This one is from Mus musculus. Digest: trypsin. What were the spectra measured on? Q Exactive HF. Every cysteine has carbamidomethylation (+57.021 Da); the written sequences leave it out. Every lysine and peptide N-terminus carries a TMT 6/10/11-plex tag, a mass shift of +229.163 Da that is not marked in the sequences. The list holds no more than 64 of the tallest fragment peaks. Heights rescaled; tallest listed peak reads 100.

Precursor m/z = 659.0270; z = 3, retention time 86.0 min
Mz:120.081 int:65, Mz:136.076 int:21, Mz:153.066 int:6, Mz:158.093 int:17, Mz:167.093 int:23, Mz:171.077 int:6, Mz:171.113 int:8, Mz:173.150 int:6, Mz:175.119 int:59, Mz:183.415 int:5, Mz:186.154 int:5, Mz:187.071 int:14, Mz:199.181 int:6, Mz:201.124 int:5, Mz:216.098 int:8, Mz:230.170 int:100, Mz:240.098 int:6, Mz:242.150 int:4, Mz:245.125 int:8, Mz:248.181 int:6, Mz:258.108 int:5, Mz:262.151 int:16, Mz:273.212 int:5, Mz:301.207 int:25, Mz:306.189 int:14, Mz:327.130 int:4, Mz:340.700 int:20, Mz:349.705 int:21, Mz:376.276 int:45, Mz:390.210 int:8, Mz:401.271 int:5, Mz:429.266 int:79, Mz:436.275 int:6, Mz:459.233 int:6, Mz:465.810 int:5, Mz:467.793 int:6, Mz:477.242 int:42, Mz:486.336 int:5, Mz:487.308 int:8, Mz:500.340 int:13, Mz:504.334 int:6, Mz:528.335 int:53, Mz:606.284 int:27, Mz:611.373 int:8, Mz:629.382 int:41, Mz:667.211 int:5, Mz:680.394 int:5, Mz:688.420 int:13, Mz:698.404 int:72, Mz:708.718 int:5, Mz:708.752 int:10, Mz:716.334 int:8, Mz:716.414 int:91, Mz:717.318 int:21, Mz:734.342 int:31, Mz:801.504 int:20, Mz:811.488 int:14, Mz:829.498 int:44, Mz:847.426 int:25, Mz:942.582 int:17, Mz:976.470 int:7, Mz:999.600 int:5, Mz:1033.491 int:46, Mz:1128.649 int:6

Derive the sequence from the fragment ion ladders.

The precursor m/z of 659.0270 at charge 3+ translates to a neutral mass of 1974.059 Da.

y-ion series, C-terminus onward, starting at 19.018 (water plus a proton):
y1 175.119: +156.101 = R
y2 262.151: +87.032 = S
y3 390.210: +128.059 = Q
y4 477.242: +87.032 = S
y5 606.284: +129.042 = E
y6 734.342: +128.058 = Q
y7 847.426: +113.084 = L/I
y8 976.470: +129.044 = E
y9 1033.491: +57.021 = G
Step from the final y ion to the whole peptide (MH+): 941.58 = an unread stretch

Stepping through the b ions from the N-terminus, beginning from a proton (1.007):
b1 301.207: +300.200 = A with the terminal +229.16
b2 429.266: +128.059 = Q
b3 528.335: +99.069 = V
b4 629.382: +101.047 = T
b5 716.414: +87.032 = S
b6 829.498: +113.084 = L/I
b7 942.582: +113.084 = L/I
b8 999.600: +57.018 = G
b9 1128.649: +129.049 = E

The peptide that matches is AQVTSLLGELQESQSR, with a calculated mass of 1974.058 Da. The mass differences alone cannot distinguish L from I.

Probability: 99%
Interpreted peaks:
175.12,y1+
262.15,y2+
390.21,y3+
477.24,y4+
606.28,y5+
734.34,y6+
847.43,y7+
976.47,y8+
1033.49,y9+
301.21,b1+
429.27,b2+
528.34,b3+
629.38,b4+
716.41,b5+
829.50,b6+
942.58,b7+
999.60,b8+
1128.65,b9+
158.09,y1-NH3+
245.13,y2-NH3+
459.23,y4-H2O+
716.33,y6-H2O+
717.32,y6-NH3+
611.37,b4-H2O+
698.40,b5-H2O+
811.49,b6-H2O+
273.21,a1+
401.27,a2+
500.34,a3+
688.42,a5+
801.50,a6+
171.11,int. LG
187.07,int. GE
201.12,int. VT
216.10,int. SQ
240.10,int. QE-H2O
242.15,int. LQ
258.11,int. QE
230.17,whole tag